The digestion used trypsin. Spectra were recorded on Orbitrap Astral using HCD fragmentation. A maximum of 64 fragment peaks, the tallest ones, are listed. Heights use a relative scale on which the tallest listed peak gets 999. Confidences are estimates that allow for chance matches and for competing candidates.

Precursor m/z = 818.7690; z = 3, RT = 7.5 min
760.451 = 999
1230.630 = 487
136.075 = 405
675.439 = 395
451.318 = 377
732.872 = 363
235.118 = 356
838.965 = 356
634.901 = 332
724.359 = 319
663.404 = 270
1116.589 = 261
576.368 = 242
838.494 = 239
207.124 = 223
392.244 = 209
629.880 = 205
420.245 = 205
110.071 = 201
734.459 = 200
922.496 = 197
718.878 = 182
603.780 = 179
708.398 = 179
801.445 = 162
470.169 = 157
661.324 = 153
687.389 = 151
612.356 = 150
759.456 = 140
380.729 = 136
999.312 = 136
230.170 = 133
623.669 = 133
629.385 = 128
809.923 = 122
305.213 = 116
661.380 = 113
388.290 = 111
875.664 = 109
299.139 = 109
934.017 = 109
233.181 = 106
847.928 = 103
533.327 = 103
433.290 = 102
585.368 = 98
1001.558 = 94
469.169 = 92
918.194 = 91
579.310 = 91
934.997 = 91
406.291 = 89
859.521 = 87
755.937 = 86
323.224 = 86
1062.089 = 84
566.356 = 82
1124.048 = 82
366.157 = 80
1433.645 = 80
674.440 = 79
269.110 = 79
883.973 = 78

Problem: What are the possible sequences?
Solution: (tmtpro)-SIAVYYDNPHMVPPDK(tmtpro) (almost certain)

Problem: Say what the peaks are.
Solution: 110.071 is immonium H, 136.075 is immonium Y, 207.124 is internal PH-CO, 235.118 is internal PH, 305.213 is cleaved tag, 366.157 is internal PHM, 380.729 is y4 2+, 392.244 is b1, 451.318 is y1, 566.356 is y2, 576.368 is b3, 663.404 is y3, 675.439 is b4, 724.359 is b10-NH3 2+, 732.872 is b10 2+, 760.451 is y4, 838.494 is b5, 847.928 is b12 2+, 859.521 is y5, 1001.558 is b6, 1116.589 is b7, 1230.630 is b8

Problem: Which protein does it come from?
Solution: Testis-expressed protein 264 (TEX264, Q9Y6I9), residues 76 to 91.

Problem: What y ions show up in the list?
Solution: y1, y2, y3, y4 and y5.